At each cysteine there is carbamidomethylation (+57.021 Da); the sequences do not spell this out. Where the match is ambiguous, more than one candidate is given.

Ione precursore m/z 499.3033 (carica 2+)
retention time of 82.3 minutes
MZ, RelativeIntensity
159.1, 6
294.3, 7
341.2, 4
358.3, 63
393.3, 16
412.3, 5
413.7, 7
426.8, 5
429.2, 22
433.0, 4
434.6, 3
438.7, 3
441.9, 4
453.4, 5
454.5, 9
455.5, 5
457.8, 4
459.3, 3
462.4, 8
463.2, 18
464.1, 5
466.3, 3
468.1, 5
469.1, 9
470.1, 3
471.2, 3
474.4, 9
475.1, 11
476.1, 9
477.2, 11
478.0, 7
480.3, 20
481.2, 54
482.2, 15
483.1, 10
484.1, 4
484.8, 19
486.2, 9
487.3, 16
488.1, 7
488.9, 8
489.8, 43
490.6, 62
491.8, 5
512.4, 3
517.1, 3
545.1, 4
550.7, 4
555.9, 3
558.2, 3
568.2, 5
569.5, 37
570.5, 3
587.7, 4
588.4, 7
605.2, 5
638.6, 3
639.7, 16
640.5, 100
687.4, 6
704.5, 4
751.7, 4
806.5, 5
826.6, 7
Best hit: none found
Measured neutral mass: 996.592 Da

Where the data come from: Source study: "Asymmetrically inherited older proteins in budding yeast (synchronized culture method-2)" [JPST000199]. The sample was obtained from Saccharomyces cerevisiae. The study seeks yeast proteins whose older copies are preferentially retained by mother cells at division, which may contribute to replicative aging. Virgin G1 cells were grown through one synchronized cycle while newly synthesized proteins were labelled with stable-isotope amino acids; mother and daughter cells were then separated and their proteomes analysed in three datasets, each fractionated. Sample details: run type: fraction series; material: mother cells; time: one synchronized cell cycle from virgin G1 cells; fraction: 20. enzyme=trypsin. Measured on LTQ Orbitrap. The fragment scans are low resolution (about ±0.5 m/z).